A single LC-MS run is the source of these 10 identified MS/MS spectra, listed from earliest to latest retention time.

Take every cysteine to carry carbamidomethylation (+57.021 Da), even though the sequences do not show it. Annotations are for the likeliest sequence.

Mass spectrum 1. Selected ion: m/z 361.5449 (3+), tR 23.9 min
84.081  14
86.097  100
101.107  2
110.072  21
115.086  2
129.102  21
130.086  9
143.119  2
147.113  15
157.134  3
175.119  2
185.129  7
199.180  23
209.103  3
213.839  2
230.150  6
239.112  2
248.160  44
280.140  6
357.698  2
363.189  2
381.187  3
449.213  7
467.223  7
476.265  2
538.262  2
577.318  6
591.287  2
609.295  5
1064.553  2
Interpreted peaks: {"imm(K-17)": 84.081, "imm(L/I)": 86.097, "imm(K)": 101.107, "imm(H)": 110.072, "y1-18": 129.102, "y1-17": 130.086, "y1": 147.113, "internal IA-28": 157.134, "internal IA": 185.129, "a2": 199.180, "internal AH": 209.103, "y2-18": 230.150, "internal HT": 239.112, "y2": 248.160, "internal AAH": 280.140, "y6(2+)": 357.698, "y3": 363.189, "internal AAHT": 381.187, "internal HTID": 467.223, "y4": 476.265, "y5": 577.318}
Candidates:
  IIAAHTIDTK: 0.98
Modified residues: none; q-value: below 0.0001; Precursor neutral mass: 1081.613 Da

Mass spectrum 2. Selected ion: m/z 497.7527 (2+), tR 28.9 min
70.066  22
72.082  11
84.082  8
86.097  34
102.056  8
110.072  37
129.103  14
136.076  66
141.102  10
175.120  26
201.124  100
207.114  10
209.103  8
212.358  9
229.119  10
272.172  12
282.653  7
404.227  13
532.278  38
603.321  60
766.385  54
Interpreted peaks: {"imm(L/I)": 86.097, "imm(Y)": 136.076, "y1": 175.120, "a2": 201.124, "b2": 229.119, "y3": 404.227, "y5": 603.321, "y6": 766.385}
Candidates:
  DLYAQTQR: 0.99
Modified residues: none; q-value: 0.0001; Precursor neutral mass: 993.491 Da

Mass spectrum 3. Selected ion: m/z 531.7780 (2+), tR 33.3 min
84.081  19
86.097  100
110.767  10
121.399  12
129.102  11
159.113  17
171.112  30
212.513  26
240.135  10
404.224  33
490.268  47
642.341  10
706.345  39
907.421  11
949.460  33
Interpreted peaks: {"imm(K-17)": 84.081, "imm(L/I)": 86.097, "y1-18": 129.102, "b2": 171.112, "b3-18": 240.135, "y4": 490.268, "y6": 706.345, "y9": 949.460}
Candidates:
  IGSVSEPM[Oxidation]VK: 0.90
Modified residues: oxidation on M8; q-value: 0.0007; Precursor neutral mass: 1061.541 Da

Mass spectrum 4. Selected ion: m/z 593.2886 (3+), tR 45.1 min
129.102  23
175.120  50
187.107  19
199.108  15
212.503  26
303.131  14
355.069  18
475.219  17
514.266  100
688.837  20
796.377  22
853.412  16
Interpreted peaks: {"y1": 175.120, "b2": 187.107, "internal SSQ": 303.131, "y5": 475.219, "y10(2+)": 514.266, "y13(2+)": 688.837, "y15(2+)": 796.377}
Candidates:
  VSSQSFDPALRDGAGDR: 0.90
Modified residues: none; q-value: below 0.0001; Precursor neutral mass: 1776.844 Da

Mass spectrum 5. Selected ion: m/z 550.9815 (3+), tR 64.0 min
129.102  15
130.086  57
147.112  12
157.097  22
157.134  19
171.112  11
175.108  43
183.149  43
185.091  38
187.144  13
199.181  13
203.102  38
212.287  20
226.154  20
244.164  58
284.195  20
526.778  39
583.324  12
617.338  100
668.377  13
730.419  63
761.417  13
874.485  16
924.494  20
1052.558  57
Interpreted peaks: {"internal LG": 171.112, "a2": 175.108, "b2-18": 185.091, "b2": 203.102, "internal LGI": 284.195, "y11(2+)": 526.778, "y12(2+)": 583.324, "y6": 617.338, "y14(2+)": 668.377, "y7": 730.419, "y9": 924.494, "y11": 1052.558}
Candidates:
  TTLGIIGAGHIGSQVAR: 0.90
Modified residues: none; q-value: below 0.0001; Precursor neutral mass: 1649.923 Da

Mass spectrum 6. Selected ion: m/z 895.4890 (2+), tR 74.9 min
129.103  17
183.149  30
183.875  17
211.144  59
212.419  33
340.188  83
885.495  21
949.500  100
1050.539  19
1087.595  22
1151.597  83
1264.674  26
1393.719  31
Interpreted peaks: {"y1-18": 129.103, "internal PI-28": 183.149, "internal PI": 211.144, "internal PIE": 340.188, "y9-64": 885.495, "y9": 949.500, "y10": 1050.539, "y11-64": 1087.595, "y11": 1151.597, "y12": 1264.674, "y13": 1393.719}
Candidates:
  VSPIEITTPVTTTM[Oxidation]GVK: 0.90
Modified residues: oxidation on M14; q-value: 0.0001; Precursor neutral mass: 1788.963 Da

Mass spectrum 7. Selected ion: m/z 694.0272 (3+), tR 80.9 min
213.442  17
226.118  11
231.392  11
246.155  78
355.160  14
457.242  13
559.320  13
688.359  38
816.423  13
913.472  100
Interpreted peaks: {"internal PQ": 226.118, "y2": 246.155, "internal PQE": 355.160, "y8(2+)": 457.242, "y5": 559.320, "y6": 688.359, "y7": 816.423, "y8": 913.472}
Candidates:
  QVLEGVIAGEGNPQEVVDAR: 0.90
Modified residues: none; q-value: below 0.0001; Precursor neutral mass: 2079.060 Da

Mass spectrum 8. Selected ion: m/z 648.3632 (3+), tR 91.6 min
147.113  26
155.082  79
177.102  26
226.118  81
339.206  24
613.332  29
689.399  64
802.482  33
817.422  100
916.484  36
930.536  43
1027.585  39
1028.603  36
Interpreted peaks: {"y1": 147.113, "internal PG": 155.082, "a2": 177.102, "internal PGA": 226.118, "y6": 689.399, "y7": 802.482, "b9": 817.422, "b10": 916.484, "y9": 930.536, "y10": 1027.585}
Candidates:
  GFVGDKAAAVPGALWTGVVK: 0.90
Modified residues: none; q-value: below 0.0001; Precursor neutral mass: 1942.068 Da

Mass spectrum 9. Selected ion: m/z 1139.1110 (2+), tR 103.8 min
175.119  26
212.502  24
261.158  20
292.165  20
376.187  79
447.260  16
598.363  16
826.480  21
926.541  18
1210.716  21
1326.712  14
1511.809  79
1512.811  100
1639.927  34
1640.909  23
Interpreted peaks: {"y1": 175.119, "b2": 261.158, "internal YK": 292.165, "b3": 376.187, "y5": 598.363, "y7": 826.480, "y11": 1210.716, "y14": 1511.809, "y14 13C": 1512.811}
Candidates:
  LFDVYKGEDATLVEVNPLVR: 0.90
Modified residues: none; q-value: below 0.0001; Precursor neutral mass: 2276.207 Da

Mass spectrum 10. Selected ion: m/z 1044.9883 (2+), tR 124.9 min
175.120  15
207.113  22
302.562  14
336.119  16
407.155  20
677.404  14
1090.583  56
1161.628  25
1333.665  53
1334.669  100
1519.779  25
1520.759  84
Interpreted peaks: {"y1": 175.120, "a2": 207.113, "internal YDG": 336.119, "b4": 407.155, "y5": 677.404, "y9": 1090.583, "y10": 1161.628, "y12": 1333.665, "y13": 1519.779}
Candidates:
  AYDGYWGDAGQIDEIIFR: 0.90
Modified residues: none; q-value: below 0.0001; Precursor neutral mass: 2087.962 Da

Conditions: The sample analysed here came from Microbacterium sp. Proteins separated briefly by SDS-PAGE, excised as polyacrylamide bands, trypsin-digested; peptides analysed by nanoLC-MS/MS on a Q Exactive HF with a 180-min gradient. Sample conditions: strain: Viu2A. Digestion was done with trypsin. Spectrometer: Q Exactive HF.